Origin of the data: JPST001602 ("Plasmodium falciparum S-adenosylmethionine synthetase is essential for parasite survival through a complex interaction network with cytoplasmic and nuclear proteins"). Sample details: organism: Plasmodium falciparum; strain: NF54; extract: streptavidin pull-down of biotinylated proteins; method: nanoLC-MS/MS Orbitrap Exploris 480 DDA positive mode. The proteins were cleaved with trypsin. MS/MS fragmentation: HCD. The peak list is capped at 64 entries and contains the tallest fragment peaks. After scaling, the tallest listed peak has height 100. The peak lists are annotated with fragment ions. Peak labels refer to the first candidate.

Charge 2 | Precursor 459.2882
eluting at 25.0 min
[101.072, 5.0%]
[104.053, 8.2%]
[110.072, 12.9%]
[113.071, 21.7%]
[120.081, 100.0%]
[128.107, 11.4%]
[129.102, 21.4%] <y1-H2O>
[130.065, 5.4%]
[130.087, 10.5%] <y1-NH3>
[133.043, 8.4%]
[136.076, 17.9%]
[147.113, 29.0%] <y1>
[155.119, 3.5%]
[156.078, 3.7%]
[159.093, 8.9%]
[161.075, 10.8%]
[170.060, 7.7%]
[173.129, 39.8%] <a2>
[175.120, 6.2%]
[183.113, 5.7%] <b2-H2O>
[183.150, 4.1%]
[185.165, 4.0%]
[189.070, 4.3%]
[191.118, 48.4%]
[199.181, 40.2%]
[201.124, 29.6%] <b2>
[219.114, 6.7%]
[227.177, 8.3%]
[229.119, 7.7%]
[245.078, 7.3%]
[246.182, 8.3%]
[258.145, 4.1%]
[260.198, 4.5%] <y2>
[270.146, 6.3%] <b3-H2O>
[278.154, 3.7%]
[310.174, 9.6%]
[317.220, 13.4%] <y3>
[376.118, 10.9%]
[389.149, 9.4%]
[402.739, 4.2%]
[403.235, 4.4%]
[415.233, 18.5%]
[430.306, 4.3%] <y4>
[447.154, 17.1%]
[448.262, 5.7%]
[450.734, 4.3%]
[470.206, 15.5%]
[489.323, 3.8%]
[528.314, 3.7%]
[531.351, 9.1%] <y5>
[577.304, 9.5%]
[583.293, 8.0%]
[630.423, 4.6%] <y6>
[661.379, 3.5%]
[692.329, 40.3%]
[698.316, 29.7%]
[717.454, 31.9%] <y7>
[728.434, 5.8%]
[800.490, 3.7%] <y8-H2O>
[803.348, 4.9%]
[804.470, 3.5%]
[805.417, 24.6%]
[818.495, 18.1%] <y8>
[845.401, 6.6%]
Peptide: VTSVTIGIK, very strong, 99%
Modified residues: none | Theoretical neutral mass: 916.5593 Da | Explained intensity: 27% | Neutral mass: 916.562 Da
Another precursor seems to contribute: LLDEMAVK (2+), giving b2 227.177, y2 246.182, y4 448.262, y5 577.304, y6 692.329, y7 805.417